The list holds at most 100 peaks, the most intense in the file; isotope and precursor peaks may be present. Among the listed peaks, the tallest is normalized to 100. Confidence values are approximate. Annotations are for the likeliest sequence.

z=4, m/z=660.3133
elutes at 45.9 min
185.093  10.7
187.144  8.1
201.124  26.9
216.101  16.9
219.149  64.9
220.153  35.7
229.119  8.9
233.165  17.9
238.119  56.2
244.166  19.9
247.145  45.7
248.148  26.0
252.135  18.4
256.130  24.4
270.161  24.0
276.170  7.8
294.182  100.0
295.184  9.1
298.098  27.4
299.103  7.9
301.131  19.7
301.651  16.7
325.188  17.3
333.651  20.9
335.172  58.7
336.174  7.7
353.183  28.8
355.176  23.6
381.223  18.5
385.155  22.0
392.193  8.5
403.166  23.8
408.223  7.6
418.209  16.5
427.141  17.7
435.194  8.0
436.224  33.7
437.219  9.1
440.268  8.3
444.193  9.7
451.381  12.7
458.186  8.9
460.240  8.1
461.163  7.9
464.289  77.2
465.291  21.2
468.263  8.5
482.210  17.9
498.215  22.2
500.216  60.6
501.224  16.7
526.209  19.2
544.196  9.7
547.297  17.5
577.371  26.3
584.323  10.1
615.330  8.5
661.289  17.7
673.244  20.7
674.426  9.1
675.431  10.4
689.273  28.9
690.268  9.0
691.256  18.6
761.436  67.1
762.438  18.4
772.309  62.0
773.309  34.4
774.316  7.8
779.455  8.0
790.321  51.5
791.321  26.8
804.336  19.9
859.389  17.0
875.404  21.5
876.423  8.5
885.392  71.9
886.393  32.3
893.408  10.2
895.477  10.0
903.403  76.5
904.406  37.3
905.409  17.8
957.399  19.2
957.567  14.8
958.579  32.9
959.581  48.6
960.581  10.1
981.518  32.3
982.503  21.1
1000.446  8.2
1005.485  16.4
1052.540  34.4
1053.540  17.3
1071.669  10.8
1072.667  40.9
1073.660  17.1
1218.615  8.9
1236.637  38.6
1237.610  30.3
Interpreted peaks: 294.182 is y2, 464.289 is y4, 577.371 is y5, 779.455 is y6, 981.518 is y8, 1052.540 is y9, 1236.637 is y11, 229.119 is b2, 526.209 is b4, 689.273 is b5, 790.321 is b6, 903.403 is b7, 1000.446 is b8, 276.170 is y2-H2O, 1218.615 is y11-H2O, 772.309 is b6-H2O, 885.392 is b7-H2O, 201.124 is a2, 498.215 is a4, 238.119 is int PGT-H2O, 252.135 is int PPG, 256.130 is int PGT, 353.183 is int PPGT, 403.166 is int PGTM(ox), 427.141 is int EC(cam)H, 458.186 is int PSASD, 461.163 is int C(cam)HY, 500.216 is int PPGTM(ox), 295.184 is y2 iso1, 465.291 is y4 iso1, 501.224 is int PPGTM(ox) iso1, 773.309 is b6-H2O iso1, 774.316 is b6-H2O iso2, 791.321 is b6 iso1, 886.393 is b7-H2O iso1, 904.406 is b7 iso1, 905.409 is b7 iso2, 1053.540 is y9 iso1
Candidate: VEC(cam)HYTLPPGTM(ox)PSASDW(ox)IGIFK
Assignment confidence: 55%
Other candidates: VEC(cam)HYTLPP(ox)GTMPSASDW(ox)IGIFK - 30%
The peaks do not settle the modification site.
Taxon: Homo sapiens | Neutral mass: 2637.224 Da

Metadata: Species sampled: Homo sapiens. Recorded for this sample: strain: Flp-In T-REx HEK293; material: cell lysate; genotype: stable expression of EGFP-CALCOCO1; treatment: bait: EGFP-CALCOCO1; extract: GFP immunoprecipitate. Digestion was done with trypsin. For these measurements the instrument was Q Exactive and fragmentation was done by HCD.